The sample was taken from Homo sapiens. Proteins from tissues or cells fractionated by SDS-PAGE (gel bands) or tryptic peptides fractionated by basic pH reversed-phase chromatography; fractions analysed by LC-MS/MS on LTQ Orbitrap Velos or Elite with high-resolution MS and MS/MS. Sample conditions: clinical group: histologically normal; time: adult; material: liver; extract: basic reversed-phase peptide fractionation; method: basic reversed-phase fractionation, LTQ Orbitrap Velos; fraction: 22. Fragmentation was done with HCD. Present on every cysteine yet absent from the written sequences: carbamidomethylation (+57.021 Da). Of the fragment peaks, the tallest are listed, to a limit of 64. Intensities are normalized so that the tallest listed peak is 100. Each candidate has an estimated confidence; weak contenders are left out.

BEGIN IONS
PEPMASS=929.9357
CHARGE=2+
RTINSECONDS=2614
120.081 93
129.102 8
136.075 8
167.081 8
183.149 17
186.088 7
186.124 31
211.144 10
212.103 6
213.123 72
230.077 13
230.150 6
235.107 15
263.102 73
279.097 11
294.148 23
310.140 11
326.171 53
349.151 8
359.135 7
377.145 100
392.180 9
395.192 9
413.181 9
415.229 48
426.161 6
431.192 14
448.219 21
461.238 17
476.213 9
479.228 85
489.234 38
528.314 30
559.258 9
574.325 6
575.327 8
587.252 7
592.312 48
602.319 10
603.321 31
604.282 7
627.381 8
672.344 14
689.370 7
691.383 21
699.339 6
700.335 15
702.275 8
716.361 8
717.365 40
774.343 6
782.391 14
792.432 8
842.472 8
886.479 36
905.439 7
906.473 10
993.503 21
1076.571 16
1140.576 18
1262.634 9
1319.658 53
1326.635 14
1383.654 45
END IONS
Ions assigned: y2 +M(+15.99)K (294.148) | y4 +GQ (479.228) | y5 +I (592.312) | y6 +V (691.383) | y7 +T (792.432) | y8 +N (906.473) | y9 +S (993.503) | y10 +F (1140.576) | y12 +GE (1326.635) | y13 +G (1383.654) | b2 +FD (263.102) | b3 +N (377.145) | b4 +V (476.213) | y1-H2O (129.102) | y2-CH4SO (230.150) | y4-CH4SO (415.229) | y5-CH4SO (528.314) | y6-CH4SO (627.381) | y8-CH4SO (842.472) | y10-CH4SO (1076.571) | y12-CH4SO (1262.634) | y13-CH4SO (1319.658) | b3-H2O (359.135) | b7-NH3 (702.275) | a2 (235.107) | a3 (349.151) | a4 (448.219) | int GQ (186.088) | int DN (230.077) | immonium F (120.081)
Peptide call: FDNVGGEFSNTVIGQM(+15.99)K
Reliability: 0.99
Could also be: none
Molecular formula: C80H123N21O28S
Calculated mass: 1857.8567 Da
Precursor error: +0.1 ppm
Taxon: Homo sapiens
Order not shown by the fragments: F1-D2, G6-E7, G14-Q15, M16-K17